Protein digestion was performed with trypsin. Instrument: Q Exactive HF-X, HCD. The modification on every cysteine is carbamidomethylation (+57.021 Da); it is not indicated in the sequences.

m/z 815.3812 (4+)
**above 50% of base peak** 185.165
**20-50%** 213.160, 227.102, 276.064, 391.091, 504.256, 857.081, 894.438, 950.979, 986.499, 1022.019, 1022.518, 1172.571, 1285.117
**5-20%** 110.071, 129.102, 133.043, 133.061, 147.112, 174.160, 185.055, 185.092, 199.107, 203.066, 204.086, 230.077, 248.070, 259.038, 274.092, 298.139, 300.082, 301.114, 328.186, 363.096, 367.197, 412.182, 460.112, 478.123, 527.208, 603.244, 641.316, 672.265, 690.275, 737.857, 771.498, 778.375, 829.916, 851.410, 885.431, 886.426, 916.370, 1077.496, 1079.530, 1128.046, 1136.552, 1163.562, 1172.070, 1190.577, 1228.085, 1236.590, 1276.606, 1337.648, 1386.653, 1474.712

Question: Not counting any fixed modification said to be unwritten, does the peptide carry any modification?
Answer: Nope.

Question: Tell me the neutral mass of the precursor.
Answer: Result 3257.496 Da; calc: (m/z − 1.00728) × 4.

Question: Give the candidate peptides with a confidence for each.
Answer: IVDCDSPEANDAALEALHFINANHHHGYK
P(correct): 99%

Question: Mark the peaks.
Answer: 110.07 -> immonium H | 129.10 -> y1-H2O | 133.04 -> immonium C(cam) | 147.11 -> y1 | 185.06 -> DS-H2O internal | 185.09 -> SP internal | 185.17 -> a2 | 199.11 -> PE-CO internal | 203.07 -> DS internal | 213.16 -> b2 | 227.10 -> PE internal | 230.08 -> ND internal | 248.07 -> DC-CO internal | 276.06 -> DC internal | 298.14 -> PEA internal | 301.11 -> AND internal | 328.19 -> b3 | 363.10 -> CDS internal | 367.20 -> y3 | 391.09 -> DCD internal | 412.18 -> HHH internal | 478.12 -> DCDS internal | 504.26 -> y4 | 527.21 -> PEAND internal | 603.24 -> b5 | 641.32 -> y5 | 672.27 -> b6-H2O | 690.28 -> b6 | 737.86 -> y12++ | 778.38 -> y6 | 829.92 -> y14++ | 857.08 -> y23+++ | 885.43 -> y15-H2O++ | 894.44 -> y15++ | 916.37 -> b8 | 950.98 -> y16++ | 986.50 -> y17++ | 1022.02 -> y18++ | 1022.52 -> y18++ 13C | 1077.50 -> y9 | 1079.53 -> y19++ | 1128.05 -> y20-NH3++ | 1136.55 -> y20++ | 1163.56 -> y21-NH3++ | 1172.07 -> y21++ | 1172.57 -> y21++ 13C | 1190.58 -> y10 | 1228.09 -> y22-NH3++ | 1236.59 -> y22++ | 1276.61 -> y23-NH3++ | 1285.12 -> y23++ | 1337.65 -> y11 | 1474.71 -> y12